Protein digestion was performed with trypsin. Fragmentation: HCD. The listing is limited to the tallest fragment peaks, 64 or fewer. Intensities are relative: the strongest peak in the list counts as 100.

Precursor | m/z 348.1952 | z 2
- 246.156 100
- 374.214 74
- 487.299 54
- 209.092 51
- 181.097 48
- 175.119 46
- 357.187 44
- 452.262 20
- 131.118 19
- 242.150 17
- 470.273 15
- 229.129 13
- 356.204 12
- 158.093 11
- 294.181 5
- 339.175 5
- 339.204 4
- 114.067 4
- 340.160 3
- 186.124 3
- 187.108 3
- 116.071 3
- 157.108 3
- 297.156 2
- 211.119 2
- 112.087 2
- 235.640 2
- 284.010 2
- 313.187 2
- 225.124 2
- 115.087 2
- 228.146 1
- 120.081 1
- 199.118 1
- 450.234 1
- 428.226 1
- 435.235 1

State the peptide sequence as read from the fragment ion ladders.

Precursor m/z = 348.1952, charge = 2+, neutral mass = 694.376 Da.

Stepping through the y ions from the C-terminus, beginning from water plus a proton (19.018):
y1 175.119: +156.101 = R
y2 246.156: +71.037 = A
y3 374.214: +128.058 = Q
y4 487.299: +113.085 = L/I
The whole peptide (MH+) lies 208.08 above the last y ion, matching possibly A + H

b-ion ladder, read starting at the N-terminus, from a single proton (1.007):
b2 209.092: +208.085 = possibly A + H
b4 450.234: +241.142 = possibly L/I + Q
Subtracting water and the last b ion from MH+: 227.14 = possibly A + R, or L/I + N, or Q + V

Together the steps give (208.085 Da)LQAR, with each open stretch written as its mass. L stands for leucine or isoleucine, which have the same mass.

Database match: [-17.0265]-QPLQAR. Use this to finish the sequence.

208.085 Da is [-17.0265]-QP, whose residues add up to 208.085.
Peptide mass: 694.376 Da (calculated).

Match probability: 95%
Labelled peaks: [(246.156, "y2"), (374.214, "y3"), (487.299, "y4"), (209.092, "b2"), (181.097, "a2"), (175.119, "y1"), (357.187, "y3-NH3"), (242.150, "internal LQ"), (470.273, "y4-NH3"), (229.129, "y2-NH3"), (356.204, "y3-H2O"), (158.093, "y1-NH3"), (294.181, "a3"), (339.204, "internal PLQ"), (157.108, "y1-H2O"), (112.087, "imm(R-NH3)"), (235.640, "y4-NH3++"), (313.187, "internal LQA"), (228.146, "y2-H2O"), (450.234, "b4")]